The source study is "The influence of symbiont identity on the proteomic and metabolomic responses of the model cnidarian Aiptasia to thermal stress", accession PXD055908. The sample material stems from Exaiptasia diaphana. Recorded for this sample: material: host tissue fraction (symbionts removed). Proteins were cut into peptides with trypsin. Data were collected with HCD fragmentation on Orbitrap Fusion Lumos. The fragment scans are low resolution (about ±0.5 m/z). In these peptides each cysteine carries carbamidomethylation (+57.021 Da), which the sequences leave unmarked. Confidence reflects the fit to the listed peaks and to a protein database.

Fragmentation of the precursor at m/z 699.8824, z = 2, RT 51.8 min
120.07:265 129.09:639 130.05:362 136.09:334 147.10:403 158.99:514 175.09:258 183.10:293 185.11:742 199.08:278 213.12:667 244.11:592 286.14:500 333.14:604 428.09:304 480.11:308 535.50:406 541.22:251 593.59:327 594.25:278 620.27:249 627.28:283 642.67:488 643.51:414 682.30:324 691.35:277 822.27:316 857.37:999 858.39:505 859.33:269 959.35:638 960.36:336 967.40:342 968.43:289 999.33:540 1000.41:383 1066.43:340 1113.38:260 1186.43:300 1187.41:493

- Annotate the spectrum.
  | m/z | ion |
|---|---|
| 147.10 | y1 +K |
| 333.14 | y2 +W |
| 822.27 | y6 |
| 959.35 | y7 +H |
| 480.11 | y7^2 |
| 1186.43 | y9 +VQ |
| 594.25 | y9^2 |
| 213.12 | b2 +LV |
| 967.40 | b8 |
| 1066.43 | b9 +V |
| 627.28 | b10^2 +W |
| 129.09 | y1-H2O |
| 185.11 | a2 |
| 120.07 | imm F |
| 158.99 | imm W |
| 960.36 | y7 M+1 |

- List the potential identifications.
  LVVQHDQFVWK - 99%

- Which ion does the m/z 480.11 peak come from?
  The m/z 480.11 peak is y7^2, meaning the last 7 residues (HDQFVWK), charge 2+.

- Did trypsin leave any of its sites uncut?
  No.

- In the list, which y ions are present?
  y1, y2, y6, y7 and y9.